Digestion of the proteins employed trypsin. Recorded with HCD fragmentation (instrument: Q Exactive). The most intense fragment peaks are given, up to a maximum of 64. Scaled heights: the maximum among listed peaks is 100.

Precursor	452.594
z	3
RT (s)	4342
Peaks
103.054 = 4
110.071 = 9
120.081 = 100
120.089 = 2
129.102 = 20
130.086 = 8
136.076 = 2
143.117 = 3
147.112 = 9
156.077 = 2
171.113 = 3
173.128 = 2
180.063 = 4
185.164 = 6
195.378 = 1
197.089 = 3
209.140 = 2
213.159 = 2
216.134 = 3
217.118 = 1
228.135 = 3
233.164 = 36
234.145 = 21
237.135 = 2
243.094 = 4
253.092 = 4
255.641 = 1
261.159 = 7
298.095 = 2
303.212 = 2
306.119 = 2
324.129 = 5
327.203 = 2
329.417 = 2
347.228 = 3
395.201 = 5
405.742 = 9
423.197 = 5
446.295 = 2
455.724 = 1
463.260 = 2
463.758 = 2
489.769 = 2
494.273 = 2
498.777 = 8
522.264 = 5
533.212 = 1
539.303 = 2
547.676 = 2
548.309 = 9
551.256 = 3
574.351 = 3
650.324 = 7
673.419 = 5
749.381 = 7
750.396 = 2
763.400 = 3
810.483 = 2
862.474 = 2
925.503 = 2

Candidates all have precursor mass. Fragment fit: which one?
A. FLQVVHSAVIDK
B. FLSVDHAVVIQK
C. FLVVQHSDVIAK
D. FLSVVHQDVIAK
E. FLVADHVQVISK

E fits best.

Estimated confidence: 99%
Assigned peaks:
110.071	imm H
120.081	imm F
129.102	y1-H2O
130.086	y1-NH3
143.117	VA-CO internal
147.112	y1
171.113	VA internal
185.164	LV-CO internal
209.140	HV-CO internal
213.159	LV internal
216.134	y2-H2O
217.118	y2-NH3
228.135	VQ internal
233.164	a2
234.145	y2
237.135	HV internal
253.092	DH internal
261.159	b2
324.129	ADH internal
327.203	VQV internal
347.228	y3
405.742	y7²⁺
423.197	VADH internal
446.295	y4
463.260	y8²⁺
489.769	y9-H2O²⁺
498.777	y9²⁺
539.303	y10-H2O²⁺
548.309	y10²⁺
574.351	y5
673.419	y6
810.483	y7
925.503	y8